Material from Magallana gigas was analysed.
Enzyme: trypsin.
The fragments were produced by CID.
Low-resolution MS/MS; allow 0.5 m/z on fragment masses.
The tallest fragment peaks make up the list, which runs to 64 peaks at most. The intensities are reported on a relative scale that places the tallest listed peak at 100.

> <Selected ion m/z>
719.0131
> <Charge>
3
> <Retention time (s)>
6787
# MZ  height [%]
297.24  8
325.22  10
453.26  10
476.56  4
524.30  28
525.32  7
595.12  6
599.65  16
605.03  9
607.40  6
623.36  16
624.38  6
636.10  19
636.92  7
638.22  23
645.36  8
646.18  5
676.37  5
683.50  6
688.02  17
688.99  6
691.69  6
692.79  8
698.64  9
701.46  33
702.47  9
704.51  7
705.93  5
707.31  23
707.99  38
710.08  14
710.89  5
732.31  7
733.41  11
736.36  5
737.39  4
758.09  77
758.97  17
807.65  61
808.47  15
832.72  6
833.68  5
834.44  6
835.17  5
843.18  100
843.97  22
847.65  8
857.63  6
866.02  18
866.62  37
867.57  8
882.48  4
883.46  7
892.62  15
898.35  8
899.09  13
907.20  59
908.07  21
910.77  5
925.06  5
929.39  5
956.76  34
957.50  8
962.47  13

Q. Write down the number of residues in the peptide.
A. A total of 18 residues.

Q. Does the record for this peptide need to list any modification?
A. No modification to report.

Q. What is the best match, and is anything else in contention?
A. ENVQAVLMGFDKDFHYNK
Posterior probability: 99%

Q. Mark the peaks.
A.
  325.22 b3-H2O
  453.26 b4-H2O
  524.30 b5-H2O
  605.03 y15 3+
  607.40 y9 2+
  623.36 b6-H2O
  636.10 y10 2+
  638.22 y16 3+
  701.46 y11 2+
  736.36 b7-H2O
  758.09 y12 2+
  807.65 y13 2+
  843.18 y14 2+
  866.62 b15 2+
  907.20 y15 2+
  956.76 y16 2+

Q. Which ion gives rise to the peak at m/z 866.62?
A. m/z 866.62 = b15 2+; the first 15 residues (ENVQAVLMGFDKDFH), charge 2+.

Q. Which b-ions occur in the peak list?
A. b15.